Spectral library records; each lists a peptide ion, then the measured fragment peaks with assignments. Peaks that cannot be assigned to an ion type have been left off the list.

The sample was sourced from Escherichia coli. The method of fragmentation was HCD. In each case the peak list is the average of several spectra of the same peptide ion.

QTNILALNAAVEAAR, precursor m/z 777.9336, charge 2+
101.071	212	a1
175.119	901	y1
212.104	260	b2-H2O
213.087	155	b2-NH3
216.098	217	int. TN
230.114	408	b2
317.193	158	y3
326.146	347	b3-H2O
327.130	369	b3-NH3
344.157	270	b3
440.214	232	b4-NH3
687.380	185	y7
801.421	392	y8
914.505	558	y9
985.544	999	y10
1098.630	838	y11
1211.717	196	y12
1325.755	216	y13
P(correct): 0.99